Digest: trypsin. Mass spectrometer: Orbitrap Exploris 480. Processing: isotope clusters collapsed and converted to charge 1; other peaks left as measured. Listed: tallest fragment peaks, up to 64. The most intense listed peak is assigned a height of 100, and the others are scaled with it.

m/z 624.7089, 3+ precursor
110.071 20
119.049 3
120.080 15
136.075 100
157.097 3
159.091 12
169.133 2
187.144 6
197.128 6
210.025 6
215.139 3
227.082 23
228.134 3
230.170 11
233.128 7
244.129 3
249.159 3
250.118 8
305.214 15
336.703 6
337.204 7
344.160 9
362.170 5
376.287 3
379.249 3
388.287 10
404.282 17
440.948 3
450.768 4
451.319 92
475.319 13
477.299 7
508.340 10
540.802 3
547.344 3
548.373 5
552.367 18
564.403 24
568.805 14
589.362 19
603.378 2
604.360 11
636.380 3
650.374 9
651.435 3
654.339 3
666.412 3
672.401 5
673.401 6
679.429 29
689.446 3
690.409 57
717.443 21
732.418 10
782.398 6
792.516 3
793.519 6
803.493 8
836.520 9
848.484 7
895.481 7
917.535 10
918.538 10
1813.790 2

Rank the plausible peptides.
{"(tmtpro)-VANTLNYLDIK(tmtpro)": "99%"}

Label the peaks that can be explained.
m/z 451.319: y1
m/z 564.403: y2
m/z 679.429: y3
m/z 792.516: y4
m/z 404.282: b1
m/z 475.319: b2
m/z 589.362: b3
m/z 690.409: b4
m/z 803.493: b5
m/z 917.535: b6
m/z 672.401: b4-H2O
m/z 376.287: a1
m/z 187.144: int. TL-CO
m/z 197.128: int. TL-H2O
m/z 215.139: int. TL
m/z 228.134: int. LN
m/z 136.075: immonium Y
m/z 305.214: cleaved tag
m/z 918.538: b6 iso1

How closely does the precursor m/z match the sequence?
We calculate m/z 624.7077, so the error is +1.9 ppm.

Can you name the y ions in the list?
y1, y2, y3 and y4.

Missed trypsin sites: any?
None.